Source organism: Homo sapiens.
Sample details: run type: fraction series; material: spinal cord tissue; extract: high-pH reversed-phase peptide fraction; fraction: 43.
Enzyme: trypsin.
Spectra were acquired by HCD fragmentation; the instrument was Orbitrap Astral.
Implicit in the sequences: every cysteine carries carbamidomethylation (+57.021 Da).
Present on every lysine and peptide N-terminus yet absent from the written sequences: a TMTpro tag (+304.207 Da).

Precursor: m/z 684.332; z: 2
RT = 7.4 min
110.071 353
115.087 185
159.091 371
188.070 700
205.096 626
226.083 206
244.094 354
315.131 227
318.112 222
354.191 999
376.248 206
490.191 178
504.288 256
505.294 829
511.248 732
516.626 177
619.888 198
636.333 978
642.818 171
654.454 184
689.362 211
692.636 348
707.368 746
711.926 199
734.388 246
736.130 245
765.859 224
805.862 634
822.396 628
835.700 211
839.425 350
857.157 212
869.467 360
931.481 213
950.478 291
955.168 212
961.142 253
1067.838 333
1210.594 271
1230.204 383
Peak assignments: y(1) +W = 205.096; b(1) +A = 376.248; b(2) +E = 505.294; b(3) +M = 636.333; b(4) +A = 707.368; b(5) +D = 822.396; b(4)-H2O = 689.362; ADQ internal = 315.131; MAD internal = 318.112; immonium W = 159.091
Likeliest peptide: AEMADQAAAW
Estimated confidence: 0.99
Modifications: only the fixed ones
Calculated mass: 1366.6512 Da
Bonds covered: 6 of 9
From protein: Complement C4-B (C4B, P0C0L5)
Peptide ends: one end was not made by the enzyme